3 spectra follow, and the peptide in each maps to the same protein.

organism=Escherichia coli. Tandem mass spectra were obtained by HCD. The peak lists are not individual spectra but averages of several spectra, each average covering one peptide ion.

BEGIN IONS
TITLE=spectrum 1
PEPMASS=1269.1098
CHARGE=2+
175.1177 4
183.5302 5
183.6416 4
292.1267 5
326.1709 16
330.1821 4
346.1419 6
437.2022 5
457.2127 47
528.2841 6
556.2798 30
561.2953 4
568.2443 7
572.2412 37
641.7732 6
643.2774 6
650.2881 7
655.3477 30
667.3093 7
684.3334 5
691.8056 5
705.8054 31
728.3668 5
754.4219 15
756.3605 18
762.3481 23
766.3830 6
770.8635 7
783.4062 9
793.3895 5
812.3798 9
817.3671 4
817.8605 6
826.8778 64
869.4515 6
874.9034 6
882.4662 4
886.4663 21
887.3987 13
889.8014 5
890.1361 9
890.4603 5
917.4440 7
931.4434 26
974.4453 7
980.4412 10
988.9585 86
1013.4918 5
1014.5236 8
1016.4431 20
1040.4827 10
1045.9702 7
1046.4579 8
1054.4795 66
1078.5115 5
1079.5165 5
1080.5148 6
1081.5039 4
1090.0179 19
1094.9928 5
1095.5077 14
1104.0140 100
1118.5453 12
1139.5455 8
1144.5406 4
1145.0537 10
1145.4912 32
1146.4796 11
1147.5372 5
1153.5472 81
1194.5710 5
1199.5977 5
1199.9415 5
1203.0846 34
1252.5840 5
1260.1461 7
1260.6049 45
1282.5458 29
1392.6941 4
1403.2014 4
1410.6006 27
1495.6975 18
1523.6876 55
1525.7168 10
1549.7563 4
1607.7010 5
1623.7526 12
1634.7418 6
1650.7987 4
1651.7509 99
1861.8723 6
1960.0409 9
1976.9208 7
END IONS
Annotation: y8 (886.4663); y9 (1014.5236); y14 (1650.7987); b4 (457.2127); b5 (572.2412); b6 (643.2774); b7 (756.3605); b8 (887.3987); b9 (1016.4431); b10 (1145.4912); b11 (1282.5458); b11^2 (641.7732); b12 (1410.6006); b12^2 (705.8054); b13 (1523.6876); b13^2 (762.3481); b14 (1651.7509); b15^2 (874.9034); b16 (1861.8723); b16^2 (931.4434); b17 (1976.9208); b17^2 (988.9585); b18^2 (1054.4795); b19^2 (1104.0140); b20^2 (1153.5472); b21^2 (1203.0846); y8-NH3 (869.4515); b14-H2O^2 (817.3671); b14-NH3^2 (817.8605); b17-NH3^2 (980.4412); b18-NH3^2 (1045.9702); b19-NH3^2 (1095.5077); b20-H2O^2 (1144.5406); b21-NH3^2 (1194.5710); a7 (728.3668); a13 (1495.6975); a14 (1623.7526); precursor-NH3^2 (1260.6049); int. PID (326.1709); int. MVV (330.1821); int. DMV (346.1419); int. PIDMV (556.2798); int. PIDMVV (655.3477); b18-NH3^2+i (1046.4579); b20-H2O^2+i (1145.0537); b10+i (1146.4796)
Suggested sequence: RGQDDAIMEEHQIQPIDMVVVN (99%)

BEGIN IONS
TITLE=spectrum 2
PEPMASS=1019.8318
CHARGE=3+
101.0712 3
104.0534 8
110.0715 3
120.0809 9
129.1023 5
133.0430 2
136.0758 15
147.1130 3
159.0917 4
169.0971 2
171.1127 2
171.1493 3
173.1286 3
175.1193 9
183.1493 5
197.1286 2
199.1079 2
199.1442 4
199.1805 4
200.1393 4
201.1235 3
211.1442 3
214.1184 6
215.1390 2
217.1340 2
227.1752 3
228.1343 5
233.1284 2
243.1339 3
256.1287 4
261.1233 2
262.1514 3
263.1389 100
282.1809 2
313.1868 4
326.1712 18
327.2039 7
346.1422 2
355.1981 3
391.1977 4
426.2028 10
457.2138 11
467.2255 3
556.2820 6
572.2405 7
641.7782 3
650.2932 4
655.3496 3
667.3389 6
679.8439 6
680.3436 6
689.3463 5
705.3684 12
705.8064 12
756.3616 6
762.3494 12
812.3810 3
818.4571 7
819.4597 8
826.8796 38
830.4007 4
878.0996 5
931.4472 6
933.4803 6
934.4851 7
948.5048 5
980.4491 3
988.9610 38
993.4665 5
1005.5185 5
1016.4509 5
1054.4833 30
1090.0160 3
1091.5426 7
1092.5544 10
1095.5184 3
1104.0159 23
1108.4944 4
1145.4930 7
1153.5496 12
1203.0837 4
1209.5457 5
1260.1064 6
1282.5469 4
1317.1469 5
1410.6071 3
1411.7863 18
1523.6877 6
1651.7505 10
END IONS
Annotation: y2 (263.1389); y3 (426.2028); b4 (457.2138); b5 (572.2405); b7 (756.3616); b9 (1016.4509); b10 (1145.4930); b11 (1282.5469); b11^2 (641.7782); b12 (1410.6071); b12^2 (705.8064); b13 (1523.6877); b13^2 (762.3494); b14 (1651.7505); b16^2 (931.4472); b17^2 (988.9610); b18^2 (1054.4833); b19^2 (1104.0159); b20^2 (1153.5496); b21^2 (1203.0837); b22^2 (1260.1064); b17-NH3^2 (980.4491); int. VV-CO (171.1493); int. PI-CO (183.1493); int. VV (199.1442); int. NL-CO (200.1393); int. PI (211.1442); int. VN (214.1184); int. NL (228.1343); int. YP-CO (233.1284); int. YP (261.1233); int. VVN (313.1868); int. PID (326.1712); int. VNL (327.2039); int. DMV (346.1422); int. NLY (391.1977); int. PIDMV (556.2820); int. PIDMVV (655.3496); imm. Q (101.0712); imm. M (104.0534); imm. H (110.0715); imm. F (120.0809); imm. Y (136.0758)
Suggested sequence: RGQDDAIMEEHQIQPIDMVVVNLYPF (99%)

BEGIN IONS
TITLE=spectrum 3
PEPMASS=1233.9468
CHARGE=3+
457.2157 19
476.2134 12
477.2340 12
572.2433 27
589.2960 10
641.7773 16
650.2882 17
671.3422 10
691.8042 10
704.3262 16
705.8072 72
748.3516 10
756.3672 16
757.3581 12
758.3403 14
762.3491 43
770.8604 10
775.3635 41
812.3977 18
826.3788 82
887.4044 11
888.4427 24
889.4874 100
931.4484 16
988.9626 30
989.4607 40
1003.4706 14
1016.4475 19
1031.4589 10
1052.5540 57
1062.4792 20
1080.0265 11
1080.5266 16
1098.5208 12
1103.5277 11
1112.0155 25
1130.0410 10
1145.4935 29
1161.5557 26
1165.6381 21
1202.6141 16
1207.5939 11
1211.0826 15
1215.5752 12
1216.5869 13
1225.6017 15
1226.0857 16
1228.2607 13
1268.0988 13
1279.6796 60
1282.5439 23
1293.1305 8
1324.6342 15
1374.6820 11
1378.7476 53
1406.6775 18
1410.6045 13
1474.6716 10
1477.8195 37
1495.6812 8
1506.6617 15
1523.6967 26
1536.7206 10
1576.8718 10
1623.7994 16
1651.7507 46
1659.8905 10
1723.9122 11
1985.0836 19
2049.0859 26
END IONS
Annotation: y8 (889.4874); y9 (1052.5540); y10 (1165.6381); y11 (1279.6796); y12 (1378.7476); y13 (1477.8195); y15 (1723.9122); y18 (2049.0859); b4 (457.2157); b5 (572.2433); b7 (756.3672); b8 (887.4044); b9 (1016.4475); b10 (1145.4935); b11 (1282.5439); b11^2 (641.7773); b12 (1410.6045); b12^2 (705.8072); b13 (1523.6967); b13^2 (762.3491); b14 (1651.7507); b14^2 (826.3788); b16^2 (931.4484); b17^2 (988.9626); b18^2 (1062.4792); b19^2 (1112.0155); b20^2 (1161.5557); b21^2 (1211.0826); b22^2 (1268.0988); b23^2 (1324.6342); y18-CH4SO (1985.0836); b13-NH3 (1506.6617); a13 (1495.6812); int. PIDM[Oxidation]VV (671.3422); b7+i (757.3581); b17^2+i (989.4607)
Suggested sequence: RGQDDAIMEEHQIQPIDM[Oxidation]VVVNLYPFAQTVAR (99%)

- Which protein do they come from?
  Bifunctional purine biosynthesis protein PurH (purH, P15639).

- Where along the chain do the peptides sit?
  RGQDDAIMEEHQIQPIDMVVVN (83-104), RGQDDAIMEEHQIQPIDMVVVNLYPF (83-108), RGQDDAIMEEHQIQPIDMVVVNLYPFAQTVAR (83-114).

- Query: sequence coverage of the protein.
  32 of the 529 residues, or 6%.